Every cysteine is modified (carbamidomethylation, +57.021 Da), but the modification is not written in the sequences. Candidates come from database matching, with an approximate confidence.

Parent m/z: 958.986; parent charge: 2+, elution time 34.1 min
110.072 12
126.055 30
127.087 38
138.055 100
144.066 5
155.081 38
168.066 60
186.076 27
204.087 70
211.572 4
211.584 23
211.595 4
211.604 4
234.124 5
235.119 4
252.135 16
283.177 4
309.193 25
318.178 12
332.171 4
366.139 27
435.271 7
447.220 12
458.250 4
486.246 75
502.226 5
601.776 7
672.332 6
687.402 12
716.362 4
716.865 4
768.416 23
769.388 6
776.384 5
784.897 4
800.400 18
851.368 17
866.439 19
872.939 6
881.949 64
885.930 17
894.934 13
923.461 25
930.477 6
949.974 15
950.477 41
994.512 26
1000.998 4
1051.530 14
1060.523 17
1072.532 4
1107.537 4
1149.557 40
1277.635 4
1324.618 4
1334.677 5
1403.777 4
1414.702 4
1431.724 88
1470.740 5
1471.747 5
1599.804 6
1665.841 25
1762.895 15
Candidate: GPPPHPGKPEGPPPQEGNK
ID confidence: 0.99
PTMs: none; Chemical formula: C85H129N25O26; Theoretical neutral mass: 1915.9541 Da; Intensity explained: 60%; Bonds covered: 14 of 18; Observed mass: 1915.957 Da
Peaks accounted for:
- Imm-H, 110.072
- a2, 127.087
- b2, 155.081
- b3-H2O, 234.124
- internal PH, 235.119
- b3, 252.135
- internal PGK, 283.177
- y3, 318.178
- internal PPH, 332.171
- y4, 447.220
- a5, 458.250
- b5, 486.246
- y6, 672.332
- y14++, 716.362
- y14++ isotope, 716.865
- b8, 768.416
- y7, 769.388
- y15-NH3++, 776.384
- y15++, 784.897
- b16++, 800.400
- y8, 866.439
- y17-H2O++, 872.939
- y17++, 881.949
- b18++, 885.930
- y9, 923.461
- y18++, 930.477
- prec-H2O++, 949.974
- prec-NH3++, 950.477
- b10, 994.512
- b11, 1051.530
- y11, 1149.557
- y13, 1334.677
- y14-NH3, 1414.702
- y14, 1431.724
- b15, 1470.740
- b15 isotope, 1471.747
- b16, 1599.804
- y16, 1665.841
- y17, 1762.895

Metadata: Sample: Homo sapiens. The sample: material: stimulated saliva; extract: LysC and trypsin digest; method: nano-LC C18 reversed phase, Q Exactive HF, top12 DDA HCD. Fragment ions were generated by HCD.